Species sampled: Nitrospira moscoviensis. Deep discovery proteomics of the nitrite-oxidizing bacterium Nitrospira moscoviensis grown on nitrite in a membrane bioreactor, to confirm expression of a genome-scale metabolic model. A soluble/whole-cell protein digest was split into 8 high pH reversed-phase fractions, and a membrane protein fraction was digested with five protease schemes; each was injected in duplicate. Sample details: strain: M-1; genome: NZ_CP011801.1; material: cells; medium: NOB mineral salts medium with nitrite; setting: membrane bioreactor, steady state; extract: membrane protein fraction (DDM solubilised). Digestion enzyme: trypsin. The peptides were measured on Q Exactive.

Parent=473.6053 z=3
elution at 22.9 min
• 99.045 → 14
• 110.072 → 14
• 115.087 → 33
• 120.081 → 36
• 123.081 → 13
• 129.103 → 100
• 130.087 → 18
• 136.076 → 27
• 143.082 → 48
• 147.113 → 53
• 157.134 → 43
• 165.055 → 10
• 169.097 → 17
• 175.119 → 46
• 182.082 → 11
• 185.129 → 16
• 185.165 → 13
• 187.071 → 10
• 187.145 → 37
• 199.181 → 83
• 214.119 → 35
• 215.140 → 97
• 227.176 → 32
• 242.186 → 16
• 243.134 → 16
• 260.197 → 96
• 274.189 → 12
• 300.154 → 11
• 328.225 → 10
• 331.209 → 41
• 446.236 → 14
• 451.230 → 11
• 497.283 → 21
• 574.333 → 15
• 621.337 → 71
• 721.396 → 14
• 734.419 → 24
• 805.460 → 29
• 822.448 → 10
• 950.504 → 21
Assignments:
| m/z | ion |
|---|---|
| 175.119 | y1 +R |
| 331.209 | y3 +VG |
| 446.236 | y4 +D |
| 574.333 | y5 +K |
| 721.396 | y6 +F |
| 822.448 | y7 +T |
| 950.504 | y9 +GA |
| 227.176 | b2 +IL |
| 199.181 | a2 |
| 300.154 | LEG internal |
| 120.081 | immonium F |
Suggested sequence: ILLEGATFKDVGR (almost certain, 99%)
Calculated mass: 1417.7929 Da
Intensity explained: 26%
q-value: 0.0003
From protein: Glycine--tRNA ligase beta subunit (glyS, A0A0K2GG37)
Protein positions: 525-537
Species: Nitrospira moscoviensis
Precursor neutral mass: 1417.794 Da
Order not shown by the fragments: L3-E4, G5-A6, V11-G12